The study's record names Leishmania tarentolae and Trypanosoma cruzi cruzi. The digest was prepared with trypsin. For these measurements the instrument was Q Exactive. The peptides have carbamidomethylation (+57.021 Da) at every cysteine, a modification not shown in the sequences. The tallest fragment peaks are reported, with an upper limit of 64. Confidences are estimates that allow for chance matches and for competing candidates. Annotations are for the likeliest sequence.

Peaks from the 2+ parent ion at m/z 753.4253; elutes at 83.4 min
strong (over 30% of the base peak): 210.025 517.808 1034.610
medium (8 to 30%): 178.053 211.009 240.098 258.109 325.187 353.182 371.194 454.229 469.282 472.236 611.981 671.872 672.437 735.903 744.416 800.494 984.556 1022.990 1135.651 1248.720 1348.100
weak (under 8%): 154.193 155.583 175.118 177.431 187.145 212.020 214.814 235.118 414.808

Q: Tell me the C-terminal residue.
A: It is arginine (R).

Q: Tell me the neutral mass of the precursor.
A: It is 1504.836 Da, since (m/z − 1.00728) × 2 gives that value.

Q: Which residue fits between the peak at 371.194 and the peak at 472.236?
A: That is a gap of 101.042, so it matches threonine (T) (residue mass 101.048).

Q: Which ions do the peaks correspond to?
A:
175.12 → y1
672.44 → y6
800.49 → y7
469.28 → y8²⁺
1034.61 → y9
517.81 → y9²⁺
1135.65 → y10
1248.72 → y11
258.11 → b2
371.19 → b3
472.24 → b4
240.10 → b2-H2O
353.18 → b3-H2O
454.23 → b4-H2O
744.42 → p-H2O²⁺
235.12 → internal PH

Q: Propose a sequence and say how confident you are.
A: EQLTPHQVTLLAR
P(correct): 99%